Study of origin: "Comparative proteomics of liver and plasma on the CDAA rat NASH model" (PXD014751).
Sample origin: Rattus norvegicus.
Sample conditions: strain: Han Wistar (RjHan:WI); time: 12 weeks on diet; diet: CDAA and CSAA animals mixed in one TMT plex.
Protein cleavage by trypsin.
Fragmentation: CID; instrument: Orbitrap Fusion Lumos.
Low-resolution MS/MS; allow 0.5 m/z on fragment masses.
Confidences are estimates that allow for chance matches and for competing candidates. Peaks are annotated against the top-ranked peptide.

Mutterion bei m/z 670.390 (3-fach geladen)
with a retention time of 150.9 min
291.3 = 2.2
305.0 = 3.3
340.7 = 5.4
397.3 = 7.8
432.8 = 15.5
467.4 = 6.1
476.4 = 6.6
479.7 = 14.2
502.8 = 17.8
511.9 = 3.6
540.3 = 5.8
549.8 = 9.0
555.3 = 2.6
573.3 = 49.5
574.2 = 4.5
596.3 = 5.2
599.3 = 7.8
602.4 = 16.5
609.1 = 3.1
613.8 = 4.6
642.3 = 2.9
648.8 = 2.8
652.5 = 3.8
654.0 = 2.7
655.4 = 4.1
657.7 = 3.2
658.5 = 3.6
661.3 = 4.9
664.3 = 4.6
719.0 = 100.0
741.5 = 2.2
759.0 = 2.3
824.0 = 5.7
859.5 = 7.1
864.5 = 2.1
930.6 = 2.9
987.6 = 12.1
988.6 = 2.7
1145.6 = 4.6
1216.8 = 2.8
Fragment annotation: 719.0 b10^2+, 573.3 y5, 502.8 b8-H2O^2+, 602.4 b14^3+, 432.8 b6^2+, 479.7 b10^3+, 987.6 y7, 549.8 b12^3+, 397.3 b5^2+, 859.5 b13^2+, 540.3 b9^2+, 824.0 b12^2+, 340.7 b4^2+, 1145.6 y9, 574.2 y5 M+1, 652.5 a4, 511.9 b8^2+, 609.1 y10^2+, 930.6 y6, 1216.8 y10, 988.6 y7 M+1, 555.3 y5-H2O, 864.5 b6
Match: [+229.1629]-EIHALASAGK[+229.1629]PLASW - confident, 99%
Chemical formula: C87[13C]8H151N21[15N]2O24; Monoisotopic mass: 2008.1511 Da; Matched intensity: 81%; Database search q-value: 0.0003; Measured neutral mass: 2008.148 Da; Specificity: one end was not made by the enzyme; Order not fixed by the main ion series: E1-A4, S7-A8, P11-L12